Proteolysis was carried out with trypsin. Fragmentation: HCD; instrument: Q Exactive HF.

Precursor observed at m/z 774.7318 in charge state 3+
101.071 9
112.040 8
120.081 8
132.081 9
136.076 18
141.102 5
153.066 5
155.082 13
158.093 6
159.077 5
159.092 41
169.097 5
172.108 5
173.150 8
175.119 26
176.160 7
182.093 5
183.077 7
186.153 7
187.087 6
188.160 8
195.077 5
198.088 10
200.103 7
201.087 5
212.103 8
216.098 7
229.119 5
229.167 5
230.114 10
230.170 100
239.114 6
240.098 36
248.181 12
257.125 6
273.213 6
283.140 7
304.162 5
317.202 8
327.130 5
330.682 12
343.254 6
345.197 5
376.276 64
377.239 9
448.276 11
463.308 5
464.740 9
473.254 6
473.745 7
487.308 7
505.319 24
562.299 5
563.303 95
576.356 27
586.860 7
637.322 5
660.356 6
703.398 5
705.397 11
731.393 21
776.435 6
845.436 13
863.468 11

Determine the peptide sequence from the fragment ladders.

The precursor is at m/z 774.7318, its charge is 3+, and its neutral mass is 2321.174 Da.

y ions in order from the C-terminus, measured from water plus a proton (19.018):
y1 376.276: +357.258 = K(+229.16)
y2 505.319: +129.043 = E
y3 576.356: +71.037 = A
y4 705.397: +129.041 = E
y5 776.435: +71.038 = A
y6 863.468: +87.033 = S
Step from the final y ion to the whole peptide (MH+): 1458.71 = a gap, not read here

For the b series, read from the N-terminus and start from a proton (1.007):
b1 377.239: +376.232 = F with the terminal +229.16
b2 448.276: +71.037 = A
b3 563.303: +115.027 = D
b4 660.356: +97.053 = P
b5 731.393: +71.037 = A
b6 845.436: +114.043 = N

b 845.436 plus y 863.468 differs from the neutral mass plus two protons by 614.28 = a gap, not read here

Partial sequence: [+229.1629]-FADPAN<gap 614.28>SAEAEK[+229.1629].

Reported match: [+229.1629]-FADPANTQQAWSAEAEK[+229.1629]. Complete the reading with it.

Gap 614.28 -> TQQAW (614.281)
Total: 2321.169 Da calculated, 2321.174 Da from the precursor.

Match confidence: 99%
Fragment matches: 101.071 Q immonium, 120.081 F immonium, 141.102 internal-PA-CO, 159.077 internal-SA, 159.092 W immonium, 169.097 internal-PA, 172.108 internal-QA-CO, 183.077 internal-AE-H2O, 198.088 internal-NT-H2O, 200.103 internal-QA, 201.087 internal-AE, 212.103 internal-TQ-H2O, 216.098 internal-NT, 230.114 internal-TQ, 230.170 intact tag, 257.125 internal-QQ, 283.140 internal-PAN, 376.276 y1, 377.239 b1, 448.276 b2, 487.308 y2-H2O, 505.319 y2, 563.303 b3, 576.356 y3, 660.356 b4, 703.398 a5, 705.397 y4, 731.393 b5, 776.435 y5, 845.436 b6, 863.468 y6